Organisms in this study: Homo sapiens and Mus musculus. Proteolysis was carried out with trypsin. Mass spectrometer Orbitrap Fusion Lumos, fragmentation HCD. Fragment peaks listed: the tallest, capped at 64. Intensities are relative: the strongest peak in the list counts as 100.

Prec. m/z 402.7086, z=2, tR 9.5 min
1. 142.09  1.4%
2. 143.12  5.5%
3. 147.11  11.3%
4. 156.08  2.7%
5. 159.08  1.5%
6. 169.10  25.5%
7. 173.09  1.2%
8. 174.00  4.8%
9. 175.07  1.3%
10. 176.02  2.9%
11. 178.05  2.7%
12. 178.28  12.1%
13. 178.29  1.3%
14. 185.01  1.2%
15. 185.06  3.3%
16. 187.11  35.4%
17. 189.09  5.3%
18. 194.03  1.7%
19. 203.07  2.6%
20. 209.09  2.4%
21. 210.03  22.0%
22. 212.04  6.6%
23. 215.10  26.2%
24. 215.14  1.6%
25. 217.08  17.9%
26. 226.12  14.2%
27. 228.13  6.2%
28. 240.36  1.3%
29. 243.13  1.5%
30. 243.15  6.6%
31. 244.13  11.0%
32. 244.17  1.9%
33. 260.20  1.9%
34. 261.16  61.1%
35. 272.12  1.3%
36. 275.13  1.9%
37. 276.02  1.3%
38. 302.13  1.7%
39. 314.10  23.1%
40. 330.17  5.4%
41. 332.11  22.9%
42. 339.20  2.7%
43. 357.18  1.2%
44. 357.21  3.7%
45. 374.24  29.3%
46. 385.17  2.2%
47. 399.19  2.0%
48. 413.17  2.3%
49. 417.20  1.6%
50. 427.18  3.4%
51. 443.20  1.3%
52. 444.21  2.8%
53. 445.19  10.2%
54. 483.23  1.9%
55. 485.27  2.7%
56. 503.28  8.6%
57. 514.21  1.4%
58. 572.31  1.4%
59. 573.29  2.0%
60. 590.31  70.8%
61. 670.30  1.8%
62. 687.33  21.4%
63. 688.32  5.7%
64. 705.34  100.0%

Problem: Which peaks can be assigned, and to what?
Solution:
mz,ion
147.11,y1 +K
261.16,y2 +N
374.24,y3 +I
503.28,y4 +E
590.31,y5 +S
705.34,y6 +D
215.10,b2 +VD
302.13,b3 +S
243.15,y2-H2O
244.13,y2-NH3
357.21,y3-NH3
485.27,y4-H2O
572.31,y5-H2O
573.29,y5-NH3
687.33,y6-H2O
688.32,y6-NH3
413.17,b4-H2O
187.11,a2
175.07,internal-DS-CO
185.06,internal-DS-H2O
189.09,internal-SE-CO
203.07,internal-DS
215.14,internal-EI-CO
217.08,internal-SE
228.13,internal-IN
243.13,internal-EI
314.10,internal-DSE-H2O
330.17,internal-SEI
332.11,internal-DSE
357.18,internal-EIN
444.21,internal-SEIN
445.19,internal-DSEI

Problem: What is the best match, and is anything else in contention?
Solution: VDSEINK - firm

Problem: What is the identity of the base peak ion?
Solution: m/z 705.34 is due to y6, that is, the last 6 residues (DSEINK), charge 1+.

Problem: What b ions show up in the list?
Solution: b2 and b3.

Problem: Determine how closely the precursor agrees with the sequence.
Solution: Using the theoretical m/z of 402.7085, one obtains an error of +0.2 ppm.